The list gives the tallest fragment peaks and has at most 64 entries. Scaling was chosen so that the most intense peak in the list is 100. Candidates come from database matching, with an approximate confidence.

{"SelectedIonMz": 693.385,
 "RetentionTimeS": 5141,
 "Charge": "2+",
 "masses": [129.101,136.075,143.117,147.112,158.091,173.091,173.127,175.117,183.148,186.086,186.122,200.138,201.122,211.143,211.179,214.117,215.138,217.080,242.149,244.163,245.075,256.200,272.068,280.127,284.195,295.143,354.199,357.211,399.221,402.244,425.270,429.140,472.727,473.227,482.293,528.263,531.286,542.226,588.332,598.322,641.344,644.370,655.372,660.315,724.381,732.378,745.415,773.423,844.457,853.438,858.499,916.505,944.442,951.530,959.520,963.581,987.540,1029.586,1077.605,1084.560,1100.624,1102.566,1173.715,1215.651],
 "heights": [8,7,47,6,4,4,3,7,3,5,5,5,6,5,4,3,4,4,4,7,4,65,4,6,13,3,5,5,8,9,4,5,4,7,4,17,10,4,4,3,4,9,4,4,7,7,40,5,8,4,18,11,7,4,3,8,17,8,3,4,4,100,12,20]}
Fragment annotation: 175.117 y1 +R, 402.244 y4 +GVA, 531.286 y5 +E, 644.370 y6 +L, 745.415 y7 +T, 858.499 y8 +L, 987.540 y9 +E, 1102.566 y10 +D, 1215.651 y11 +L, 284.195 b2 +[Carbamidomethyl]-LL, 399.221 b3 +D, 528.263 b4 +E, 641.344 b5 +L, 158.091 y1-NH3, 1084.560 y10-H2O, 724.381 b6-H2O, 143.117 a1, 256.200 a2, 215.138 int. LT, 217.080 int. DE-CO, 245.075 int. DE
Possible identities:
1. [Carbamidomethyl]-LLDELTLEGVAR [medium, 75%]
Observed mass: 1384.755 Da

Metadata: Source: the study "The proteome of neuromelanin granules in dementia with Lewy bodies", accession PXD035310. Source organism: Homo sapiens. Cleaved with trypsin. Instrument and fragmentation method: Orbitrap Fusion Lumos, HCD.